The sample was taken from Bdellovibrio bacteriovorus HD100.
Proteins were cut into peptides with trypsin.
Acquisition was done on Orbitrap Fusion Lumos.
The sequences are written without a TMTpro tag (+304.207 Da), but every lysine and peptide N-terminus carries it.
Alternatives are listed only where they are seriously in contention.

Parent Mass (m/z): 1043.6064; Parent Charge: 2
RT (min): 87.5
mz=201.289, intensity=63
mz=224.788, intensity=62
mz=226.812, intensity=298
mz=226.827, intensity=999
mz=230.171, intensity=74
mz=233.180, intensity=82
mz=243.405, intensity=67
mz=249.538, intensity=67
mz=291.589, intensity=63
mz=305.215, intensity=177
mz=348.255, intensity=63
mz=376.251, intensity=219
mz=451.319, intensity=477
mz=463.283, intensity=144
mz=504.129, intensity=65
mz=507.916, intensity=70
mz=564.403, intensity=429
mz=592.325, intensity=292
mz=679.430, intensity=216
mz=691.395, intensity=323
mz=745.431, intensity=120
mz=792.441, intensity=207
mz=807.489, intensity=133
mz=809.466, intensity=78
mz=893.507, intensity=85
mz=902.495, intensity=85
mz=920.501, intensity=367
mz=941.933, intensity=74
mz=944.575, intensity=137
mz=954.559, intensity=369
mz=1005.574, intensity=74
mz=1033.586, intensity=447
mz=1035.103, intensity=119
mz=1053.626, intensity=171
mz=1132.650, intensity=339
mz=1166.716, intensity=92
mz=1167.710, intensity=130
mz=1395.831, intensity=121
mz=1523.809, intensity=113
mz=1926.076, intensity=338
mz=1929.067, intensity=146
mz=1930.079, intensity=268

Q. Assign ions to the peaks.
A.
- tag ion, 305.22
- a1, 348.26
- b1, 376.25
- y1, 451.32
- b2, 463.28
- y2, 564.40
- b3, 592.33
- y3, 679.43
- b4, 691.40
- b5, 792.44
- y4, 807.49
- b6-H2O, 902.50
- b6, 920.50
- y5, 954.56
- b7, 1033.59
- y6, 1053.63
- b8, 1132.65
- y7, 1166.72
- y7 isotope, 1167.71

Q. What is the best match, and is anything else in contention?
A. ASEVTQLVFQDLK - 99%